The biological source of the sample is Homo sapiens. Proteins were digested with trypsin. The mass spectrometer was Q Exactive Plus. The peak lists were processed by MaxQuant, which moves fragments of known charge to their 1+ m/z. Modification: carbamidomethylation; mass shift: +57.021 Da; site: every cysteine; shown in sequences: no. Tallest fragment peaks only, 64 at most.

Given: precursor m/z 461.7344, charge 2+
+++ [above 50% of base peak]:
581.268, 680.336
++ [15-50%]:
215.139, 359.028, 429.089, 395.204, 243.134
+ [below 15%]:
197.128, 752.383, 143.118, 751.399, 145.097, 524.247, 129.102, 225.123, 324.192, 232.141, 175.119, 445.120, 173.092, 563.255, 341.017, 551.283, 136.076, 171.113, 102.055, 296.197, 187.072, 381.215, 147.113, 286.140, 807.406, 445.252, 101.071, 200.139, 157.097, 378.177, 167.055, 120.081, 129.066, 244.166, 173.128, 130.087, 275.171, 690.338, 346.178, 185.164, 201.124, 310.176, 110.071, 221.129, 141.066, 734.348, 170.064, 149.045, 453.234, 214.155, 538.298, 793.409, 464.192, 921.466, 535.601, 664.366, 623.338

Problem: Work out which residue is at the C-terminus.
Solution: That is arginine (R).

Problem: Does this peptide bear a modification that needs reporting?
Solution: None to report.

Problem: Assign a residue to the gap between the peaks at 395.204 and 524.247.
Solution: The distance between the peaks is 129.043, which fits the residue mass of glutamate (E), 129.043.

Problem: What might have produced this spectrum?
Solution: ELVGEYGR
P(correct): 99%

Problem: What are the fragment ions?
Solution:
175.119 y1
232.141 y2
395.204 y3
524.247 y4
581.268 y5
680.336 y6
243.134 b2
378.177 y3-NH3
563.255 y5-H2O
225.123 b2-H2O
324.192 b3-H2O
381.215 b4-H2O
102.055 a1
215.139 a2
129.102 internal VG-CO
157.097 internal VG
187.072 internal GE
286.140 internal VGE
136.076 immonium Y

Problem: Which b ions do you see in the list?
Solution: b2.

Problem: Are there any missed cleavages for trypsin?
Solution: No.

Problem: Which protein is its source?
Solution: Patatin-like phospholipase domain-containing protein 6 (PNPLA6, Q8IY17), residues 686 to 693.